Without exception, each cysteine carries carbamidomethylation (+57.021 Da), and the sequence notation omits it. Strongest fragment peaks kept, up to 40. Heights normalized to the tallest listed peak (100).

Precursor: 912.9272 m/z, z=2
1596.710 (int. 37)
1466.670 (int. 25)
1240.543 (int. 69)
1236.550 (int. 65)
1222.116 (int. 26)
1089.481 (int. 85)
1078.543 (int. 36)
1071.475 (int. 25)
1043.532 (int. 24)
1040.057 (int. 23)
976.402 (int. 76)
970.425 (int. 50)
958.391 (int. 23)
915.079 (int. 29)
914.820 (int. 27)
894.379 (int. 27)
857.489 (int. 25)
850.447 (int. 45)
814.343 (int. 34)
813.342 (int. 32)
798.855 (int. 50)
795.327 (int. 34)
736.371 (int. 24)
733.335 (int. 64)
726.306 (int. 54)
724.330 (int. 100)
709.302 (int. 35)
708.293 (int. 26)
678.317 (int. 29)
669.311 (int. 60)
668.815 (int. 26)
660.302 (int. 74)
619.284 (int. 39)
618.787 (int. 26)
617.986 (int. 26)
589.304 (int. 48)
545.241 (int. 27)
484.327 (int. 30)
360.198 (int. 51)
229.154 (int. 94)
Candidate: THN[Deamidated]GESVSYLFTQMPL [85%]
Mods: deamidation on N3 | Theoretical neutral mass: 1823.8400 Da | Intensity explained: 66% | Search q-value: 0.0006 | Measured neutral mass: 1823.840 Da | Order not fixed by the main ion series: T1-V7, P15-L16
Annotation:
1596.710 (int. 37) (b14)
1466.670 (int. 25) (n/a)
1240.543 (int. 69) (n/a)
1236.550 (int. 65) (b11)
1222.116 (int. 26) (n/a)
1089.481 (int. 85) (b10)
1078.543 (int. 36) (n/a)
1071.475 (int. 25) (b10-18)
1043.532 (int. 24) (n/a)
1040.057 (int. 23) (n/a)
976.402 (int. 76) (b9)
970.425 (int. 50) (n/a)
958.391 (int. 23) (b9-18)
915.079 (int. 29) (n/a)
914.820 (int. 27) (n/a)
894.379 (int. 27) (n/a)
857.489 (int. 25) (n/a)
850.447 (int. 45) (n/a)
814.343 (int. 34) (n/a)
813.342 (int. 32) (b8)
798.855 (int. 50) (b14^2+)
795.327 (int. 34) (b8-18)
736.371 (int. 24) (y6)
733.335 (int. 64) (b13^2+)
726.306 (int. 54) (b7)
724.330 (int. 100) (b13-18^2+)
709.302 (int. 35) (n/a)
708.293 (int. 26) (b7-18)
678.317 (int. 29) (n/a)
669.311 (int. 60) (b12^2+)
668.815 (int. 26) (n/a)
660.302 (int. 74) (b12-18^2+)
619.284 (int. 39) (b11^2+ M+1)
618.787 (int. 26) (b11^2+)
617.986 (int. 26) (n/a)
589.304 (int. 48) (y5)
545.241 (int. 27) (b10^2+)
484.327 (int. 30) (n/a)
360.198 (int. 51) (y3)
229.154 (int. 94) (y2)

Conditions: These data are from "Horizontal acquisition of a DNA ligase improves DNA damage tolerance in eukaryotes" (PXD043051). The sample originates from Adineta vaga. Enzyme used for proteolysis: trypsin. Tandem mass spectra were obtained on timsTOF Pro.